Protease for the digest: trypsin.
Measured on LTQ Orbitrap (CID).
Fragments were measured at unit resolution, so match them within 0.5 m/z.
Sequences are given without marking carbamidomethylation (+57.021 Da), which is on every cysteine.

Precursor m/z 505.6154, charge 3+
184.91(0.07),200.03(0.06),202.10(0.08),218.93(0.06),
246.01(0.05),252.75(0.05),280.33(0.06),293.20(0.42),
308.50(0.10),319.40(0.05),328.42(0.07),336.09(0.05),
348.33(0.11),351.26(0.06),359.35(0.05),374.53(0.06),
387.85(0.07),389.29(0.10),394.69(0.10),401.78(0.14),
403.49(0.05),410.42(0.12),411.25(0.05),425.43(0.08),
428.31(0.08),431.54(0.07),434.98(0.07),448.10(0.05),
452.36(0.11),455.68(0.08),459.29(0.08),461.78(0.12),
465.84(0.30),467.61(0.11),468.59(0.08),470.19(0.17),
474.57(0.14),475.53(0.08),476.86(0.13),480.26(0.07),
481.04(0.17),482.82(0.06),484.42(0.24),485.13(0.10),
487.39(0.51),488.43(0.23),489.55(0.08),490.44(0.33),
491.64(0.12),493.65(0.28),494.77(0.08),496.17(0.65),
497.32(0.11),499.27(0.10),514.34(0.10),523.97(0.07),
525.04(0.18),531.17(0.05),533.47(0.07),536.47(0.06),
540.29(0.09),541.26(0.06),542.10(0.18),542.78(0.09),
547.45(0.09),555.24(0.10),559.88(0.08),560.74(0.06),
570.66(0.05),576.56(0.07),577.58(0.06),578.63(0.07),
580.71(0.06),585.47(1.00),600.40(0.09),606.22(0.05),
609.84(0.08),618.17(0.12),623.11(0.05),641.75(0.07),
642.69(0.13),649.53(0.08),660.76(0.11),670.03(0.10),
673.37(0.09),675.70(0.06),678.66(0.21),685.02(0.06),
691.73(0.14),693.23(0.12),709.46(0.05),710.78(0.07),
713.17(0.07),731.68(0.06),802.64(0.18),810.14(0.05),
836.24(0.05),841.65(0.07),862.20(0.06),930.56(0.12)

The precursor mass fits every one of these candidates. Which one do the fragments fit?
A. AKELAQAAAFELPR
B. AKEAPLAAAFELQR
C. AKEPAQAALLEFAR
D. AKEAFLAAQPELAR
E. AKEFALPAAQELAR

Answer: D
Counting the matched b and y ions gives 4 for A, 2 for B, 6 for C, 18 for D and 11 for E.

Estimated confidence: very high
Peak identities:
* 293.20 = y5^2+
* 359.35 = y3
* 401.78 = b8^2+
* 465.84 = b9^2+
* 485.13 = y9^2+
* 514.34 = b10^2+
* 547.45 = b5
* 585.47 = y5
* 802.64 = b8
* 930.56 = b9